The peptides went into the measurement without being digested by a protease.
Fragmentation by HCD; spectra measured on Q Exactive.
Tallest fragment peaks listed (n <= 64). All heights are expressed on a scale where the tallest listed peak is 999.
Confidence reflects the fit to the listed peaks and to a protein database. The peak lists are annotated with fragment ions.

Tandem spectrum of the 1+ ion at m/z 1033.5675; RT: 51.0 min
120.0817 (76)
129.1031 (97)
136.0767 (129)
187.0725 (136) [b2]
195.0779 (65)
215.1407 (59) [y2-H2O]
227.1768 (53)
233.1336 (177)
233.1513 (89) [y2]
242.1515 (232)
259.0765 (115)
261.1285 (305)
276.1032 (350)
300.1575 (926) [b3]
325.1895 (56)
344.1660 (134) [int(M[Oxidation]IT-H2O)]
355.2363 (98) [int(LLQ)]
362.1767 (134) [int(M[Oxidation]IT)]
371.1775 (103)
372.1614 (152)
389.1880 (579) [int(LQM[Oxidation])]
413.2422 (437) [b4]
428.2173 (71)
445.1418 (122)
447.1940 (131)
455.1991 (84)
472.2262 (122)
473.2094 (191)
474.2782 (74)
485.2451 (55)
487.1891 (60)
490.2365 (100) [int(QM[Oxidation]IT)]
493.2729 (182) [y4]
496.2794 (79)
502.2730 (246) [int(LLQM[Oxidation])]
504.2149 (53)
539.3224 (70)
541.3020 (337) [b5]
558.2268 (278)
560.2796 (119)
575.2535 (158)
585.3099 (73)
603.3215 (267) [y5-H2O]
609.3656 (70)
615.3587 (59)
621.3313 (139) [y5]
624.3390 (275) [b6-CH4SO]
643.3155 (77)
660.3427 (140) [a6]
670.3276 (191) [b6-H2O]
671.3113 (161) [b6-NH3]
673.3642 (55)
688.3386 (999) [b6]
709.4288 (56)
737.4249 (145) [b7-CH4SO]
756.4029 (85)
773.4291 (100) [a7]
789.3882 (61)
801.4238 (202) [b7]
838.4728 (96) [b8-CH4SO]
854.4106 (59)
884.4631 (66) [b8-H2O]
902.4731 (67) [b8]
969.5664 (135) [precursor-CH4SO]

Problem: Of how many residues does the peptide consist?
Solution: Peptide length = 9 residues.

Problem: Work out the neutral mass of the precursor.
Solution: In daltons, 1032.560, from (m/z − 1.00728) × 1.

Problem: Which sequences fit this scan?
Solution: DALLQM[Oxidation]ITI (firm, 99%)

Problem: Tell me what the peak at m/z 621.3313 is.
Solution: The ion y5 gives the peak at m/z 621.3313; it corresponds to the last 5 residues (QMITI), charge 1+.

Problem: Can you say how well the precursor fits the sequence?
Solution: The calculated m/z comes out at 1033.5598, for an error of +7.4 ppm.

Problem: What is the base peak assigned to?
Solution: The ion at m/z 688.3386 is b6, corresponding to the first 6 residues (DALLQM), charge 1+.

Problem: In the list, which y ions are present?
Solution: y2, y4 and y5.